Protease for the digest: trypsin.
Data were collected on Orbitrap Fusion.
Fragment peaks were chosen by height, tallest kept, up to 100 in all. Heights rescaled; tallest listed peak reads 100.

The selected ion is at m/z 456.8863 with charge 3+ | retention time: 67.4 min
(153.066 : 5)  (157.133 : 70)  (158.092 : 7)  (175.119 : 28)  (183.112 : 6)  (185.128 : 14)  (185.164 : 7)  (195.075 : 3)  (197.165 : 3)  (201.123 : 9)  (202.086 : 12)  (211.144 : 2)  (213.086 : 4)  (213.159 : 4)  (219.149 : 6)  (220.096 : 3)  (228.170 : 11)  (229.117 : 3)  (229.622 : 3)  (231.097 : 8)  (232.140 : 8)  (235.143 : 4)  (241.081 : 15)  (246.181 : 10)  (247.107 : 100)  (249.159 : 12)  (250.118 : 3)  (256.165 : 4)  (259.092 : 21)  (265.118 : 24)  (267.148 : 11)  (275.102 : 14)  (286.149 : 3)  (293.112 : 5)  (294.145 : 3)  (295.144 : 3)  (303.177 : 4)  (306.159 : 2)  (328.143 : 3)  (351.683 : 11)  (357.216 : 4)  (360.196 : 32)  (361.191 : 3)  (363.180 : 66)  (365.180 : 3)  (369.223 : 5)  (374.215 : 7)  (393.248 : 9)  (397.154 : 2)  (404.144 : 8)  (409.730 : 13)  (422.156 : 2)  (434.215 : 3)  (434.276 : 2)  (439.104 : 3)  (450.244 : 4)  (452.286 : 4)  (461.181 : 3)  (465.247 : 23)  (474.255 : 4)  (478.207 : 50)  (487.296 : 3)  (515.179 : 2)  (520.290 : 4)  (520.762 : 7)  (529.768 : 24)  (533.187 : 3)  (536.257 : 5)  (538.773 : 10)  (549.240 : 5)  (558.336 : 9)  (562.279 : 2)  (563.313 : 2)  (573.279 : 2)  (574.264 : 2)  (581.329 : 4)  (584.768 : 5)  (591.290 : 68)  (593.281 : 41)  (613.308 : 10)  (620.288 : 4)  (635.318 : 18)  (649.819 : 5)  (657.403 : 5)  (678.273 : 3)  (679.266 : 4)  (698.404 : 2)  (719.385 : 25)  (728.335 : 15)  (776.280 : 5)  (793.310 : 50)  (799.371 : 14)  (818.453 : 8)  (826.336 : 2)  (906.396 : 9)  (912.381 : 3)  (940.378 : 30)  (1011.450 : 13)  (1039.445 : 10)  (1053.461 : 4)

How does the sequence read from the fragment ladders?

Taking the precursor at m/z 456.8863 with its charge of 3+, we get a neutral mass of 1367.637 Da.

Take water plus a proton (19.018) as the start and read the y series from the C-terminus:
y1 175.119: +156.101 = R
y2 306.159: +131.040 = M
y3 363.180: +57.021 = G
y4 478.207: +115.027 = D
y5 591.290: +113.083 = L/I
y6 719.385: +128.095 = K
y7 818.453: +99.068 = V
From the last y ion to the intact peptide (MH+): 550.19 = an unresolved gap

b ladder (N-terminus first), start = proton (1.007):
b2 293.112: +292.105 = maybe E + Y; order not shown
b3 422.156: +129.044 = E

The complement of y 818.453 lies 129.04 from b 422.156: E

Together the steps give <gap 292.105>EEVKLDGMR, with each open stretch written as its mass. Read L as L or I.

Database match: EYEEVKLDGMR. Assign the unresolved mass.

EY weighs 292.106, for the gap of 292.105.
Its calculated mass is 1367.639 Da, and the precursor gives 1367.637.

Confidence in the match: 0.99
Matched peaks: 175.119 (y1); 306.159 (y2); 363.180 (y3); 478.207 (y4); 591.290 (y5); 719.385 (y6); 360.196 (y6++); 818.453 (y7); 409.730 (y7++); 474.255 (y8++); 538.773 (y9++); 293.112 (b2); 422.156 (b3); 158.092 (y1-NH3); 461.181 (y4-NH3); 573.279 (y5-H2O); 574.264 (y5-NH3); 351.683 (y6-NH3++); 465.247 (y8-H2O++); 529.768 (y9-H2O++); 275.102 (b2-H2O); 404.144 (b3-H2O); 533.187 (b4-H2O); 265.118 (a2)